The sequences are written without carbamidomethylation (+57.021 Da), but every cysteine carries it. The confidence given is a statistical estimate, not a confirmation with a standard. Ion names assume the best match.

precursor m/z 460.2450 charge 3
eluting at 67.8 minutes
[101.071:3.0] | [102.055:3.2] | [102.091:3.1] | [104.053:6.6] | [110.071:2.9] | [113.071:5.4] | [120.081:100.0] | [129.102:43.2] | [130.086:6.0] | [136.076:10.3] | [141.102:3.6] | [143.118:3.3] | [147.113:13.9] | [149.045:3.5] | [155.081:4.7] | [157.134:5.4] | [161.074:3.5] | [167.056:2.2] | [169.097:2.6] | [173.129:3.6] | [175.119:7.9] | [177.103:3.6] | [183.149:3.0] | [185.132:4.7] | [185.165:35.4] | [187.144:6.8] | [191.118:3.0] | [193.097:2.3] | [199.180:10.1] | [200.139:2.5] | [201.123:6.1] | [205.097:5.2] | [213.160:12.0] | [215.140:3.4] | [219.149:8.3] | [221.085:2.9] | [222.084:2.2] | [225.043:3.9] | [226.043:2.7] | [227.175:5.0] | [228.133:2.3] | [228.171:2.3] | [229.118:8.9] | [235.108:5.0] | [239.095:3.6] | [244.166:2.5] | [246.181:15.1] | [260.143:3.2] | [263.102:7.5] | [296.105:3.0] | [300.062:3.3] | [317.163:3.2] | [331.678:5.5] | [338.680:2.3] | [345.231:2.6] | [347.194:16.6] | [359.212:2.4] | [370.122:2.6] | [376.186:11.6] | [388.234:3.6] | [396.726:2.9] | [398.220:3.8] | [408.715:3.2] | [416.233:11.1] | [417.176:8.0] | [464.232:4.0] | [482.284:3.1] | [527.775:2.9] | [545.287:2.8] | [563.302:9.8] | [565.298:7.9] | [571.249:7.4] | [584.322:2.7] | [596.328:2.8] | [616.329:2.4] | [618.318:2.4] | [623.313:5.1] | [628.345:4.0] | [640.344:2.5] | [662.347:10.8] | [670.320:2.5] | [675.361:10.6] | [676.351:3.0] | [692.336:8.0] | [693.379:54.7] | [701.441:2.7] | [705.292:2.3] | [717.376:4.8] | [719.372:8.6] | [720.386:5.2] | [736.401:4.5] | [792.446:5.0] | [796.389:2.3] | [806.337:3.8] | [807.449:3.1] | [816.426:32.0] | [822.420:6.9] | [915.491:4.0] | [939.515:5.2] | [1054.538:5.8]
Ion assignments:
mz,ion
147.11,y1
246.18,y2
565.30,y5
662.35,y6
331.68,y6^2+
719.37,y7
816.43,y8
408.72,y8^2+
915.49,y9
616.33,y12^2+
205.10,b2
464.23,b4
563.30,b5
717.38,b7
129.10,y1-H2O
130.09,y1-NH3
228.17,y2-H2O
545.29,b5-H2O
177.10,a2
317.16,internal GMK
359.21,internal MKV
416.23,internal GMKV
417.18,internal PGFD
571.25,internal PGPGFD
104.05,M immonium
120.08,F immonium
Proposed sequence: FGMKVPGPGFDVK (0.99)
Mods: none
Elemental formula: C65H99N15O16S
Intensity explained: 44%
Bonds covered: 9 of 12
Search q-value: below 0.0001
Source protein: Glucose-6-phosphate 1-dehydrogenase (zwf, A0A139KYW3)
Residues: 391-403
Order taken from the database: M3-K4, G9-D11
Probably co-isolated: VIIDFVPNHVAR, charge 3, m/z 460.60; its peaks: y1 175.12, b2 213.16, y4 482.28, y5 596.33, y6 693.38, y7 792.45, y8 939.52, y9 1054.54

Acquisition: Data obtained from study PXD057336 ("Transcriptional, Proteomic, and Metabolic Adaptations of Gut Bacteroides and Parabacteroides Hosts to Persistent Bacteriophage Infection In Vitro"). Proteolytic enzyme: trypsin. MS2 spectra: HCD, acquired on Orbitrap Exploris 480.